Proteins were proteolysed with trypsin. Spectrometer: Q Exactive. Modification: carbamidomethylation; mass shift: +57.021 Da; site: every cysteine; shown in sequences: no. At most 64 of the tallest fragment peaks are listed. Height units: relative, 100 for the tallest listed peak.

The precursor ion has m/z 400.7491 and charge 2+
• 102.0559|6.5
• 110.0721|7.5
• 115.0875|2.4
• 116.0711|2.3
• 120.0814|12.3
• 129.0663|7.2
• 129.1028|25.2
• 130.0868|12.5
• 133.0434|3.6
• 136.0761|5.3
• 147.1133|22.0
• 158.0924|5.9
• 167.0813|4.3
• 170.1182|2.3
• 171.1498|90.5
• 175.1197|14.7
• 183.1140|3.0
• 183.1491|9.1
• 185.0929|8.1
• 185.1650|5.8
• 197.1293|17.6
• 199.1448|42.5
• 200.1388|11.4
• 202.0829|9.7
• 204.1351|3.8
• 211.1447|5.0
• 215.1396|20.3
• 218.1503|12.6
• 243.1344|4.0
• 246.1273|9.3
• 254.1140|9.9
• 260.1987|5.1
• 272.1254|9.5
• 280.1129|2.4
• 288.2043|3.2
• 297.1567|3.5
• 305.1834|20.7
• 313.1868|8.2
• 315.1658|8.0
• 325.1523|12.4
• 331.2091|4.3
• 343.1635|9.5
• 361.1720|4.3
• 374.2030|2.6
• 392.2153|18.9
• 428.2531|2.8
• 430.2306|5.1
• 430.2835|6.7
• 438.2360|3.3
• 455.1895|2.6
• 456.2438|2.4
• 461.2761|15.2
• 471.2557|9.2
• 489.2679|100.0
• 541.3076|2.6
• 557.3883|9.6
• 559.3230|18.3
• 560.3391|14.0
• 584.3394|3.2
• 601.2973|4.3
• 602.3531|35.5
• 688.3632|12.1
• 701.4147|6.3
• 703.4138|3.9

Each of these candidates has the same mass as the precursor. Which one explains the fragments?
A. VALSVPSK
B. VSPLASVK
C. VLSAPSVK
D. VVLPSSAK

Candidate D.

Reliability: almost certain, 99%
Peak assignments:
y5	489.2679
a2	171.1498
b2	199.1448
y6	602.3531
y1-H2O	129.1028
y1	147.1133
y3	305.1834
y4	392.2153
y2	218.1503
y1-NH3	130.0868
y2-H2O	200.1388
int(PSS-H2O)	254.1140
int(PSSA)	343.1635
int(PSS)	272.1254
y5-H2O	471.2557
int(LP-CO)	183.1491
int(PS)	185.0929
y7	701.4147
int(LP)	211.1447
int(PS-H2O)	167.0813
y6-H2O	584.3394
y4-H2O	374.2030